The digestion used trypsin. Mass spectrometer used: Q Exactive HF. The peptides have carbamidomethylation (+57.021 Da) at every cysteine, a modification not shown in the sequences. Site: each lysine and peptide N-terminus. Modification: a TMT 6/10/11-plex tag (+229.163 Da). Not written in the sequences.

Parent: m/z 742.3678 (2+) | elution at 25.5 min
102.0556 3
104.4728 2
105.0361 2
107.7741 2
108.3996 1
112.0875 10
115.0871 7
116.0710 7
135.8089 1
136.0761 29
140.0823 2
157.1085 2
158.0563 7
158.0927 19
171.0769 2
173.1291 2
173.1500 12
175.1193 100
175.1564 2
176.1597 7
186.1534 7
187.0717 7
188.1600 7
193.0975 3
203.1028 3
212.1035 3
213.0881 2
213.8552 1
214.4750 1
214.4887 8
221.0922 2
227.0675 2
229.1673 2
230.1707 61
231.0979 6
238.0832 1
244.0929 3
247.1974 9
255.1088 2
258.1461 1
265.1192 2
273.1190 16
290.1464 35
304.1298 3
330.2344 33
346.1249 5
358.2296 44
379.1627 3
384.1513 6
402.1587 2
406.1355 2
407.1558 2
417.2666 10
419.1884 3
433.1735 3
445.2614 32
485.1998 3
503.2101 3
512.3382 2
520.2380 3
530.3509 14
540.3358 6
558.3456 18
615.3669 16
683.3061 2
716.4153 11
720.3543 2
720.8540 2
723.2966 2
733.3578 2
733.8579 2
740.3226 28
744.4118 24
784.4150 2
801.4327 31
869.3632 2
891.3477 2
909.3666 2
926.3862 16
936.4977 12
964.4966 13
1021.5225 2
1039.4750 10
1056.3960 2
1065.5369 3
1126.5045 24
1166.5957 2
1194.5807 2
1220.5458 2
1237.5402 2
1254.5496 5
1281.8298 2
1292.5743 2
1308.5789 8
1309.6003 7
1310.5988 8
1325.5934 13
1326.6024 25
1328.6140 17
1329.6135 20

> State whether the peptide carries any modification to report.
No, there is none to report.

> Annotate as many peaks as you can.
175.1193: y1
290.1464: y2
419.1884: y3
520.2380: y4
683.3061: y5
740.3226: y6
869.3632: y7
926.3862: y8
1039.4750: y9
1126.5045: y10
358.2296: b1
445.2614: b2
558.3456: b3
615.3669: b4
744.4118: b5
801.4327: b6
964.4966: b7
1065.5369: b8
1194.5807: b9
157.1085: y1-H2O
158.0927: y1-NH3
273.1190: y2-NH3
402.1587: y3-NH3
503.2101: y4-NH3
723.2966: y6-NH3
909.3666: y8-NH3
540.3358: b3-H2O
330.2344: a1
417.2666: a2
530.3509: a3
716.4153: a5
936.4977: a7
1166.5957: a9
733.3578: parent-H2O++
733.8579: parent-NH3++
187.0717: int GE
193.0975: int GY-CO
203.1028: int TE-CO
213.0881: int TE-H2O
221.0922: int GY
231.0979: int TE
244.0929: int GEG
258.1461: int SLG
265.1192: int YT
346.1249: int TED
407.1558: int GEGY
102.0556: E immonium
112.0875: R-NH3 immonium
136.0761: Y immonium
230.1707: intact tag

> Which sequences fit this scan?
QSLGEGYTEDR (0.99)

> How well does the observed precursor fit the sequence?
Using the theoretical m/z of 742.3649, one obtains an error of +3.8 ppm.

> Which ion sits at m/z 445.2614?
The ion at m/z 445.2614 is b2, corresponding to the first 2 residues (QS), charge 1+.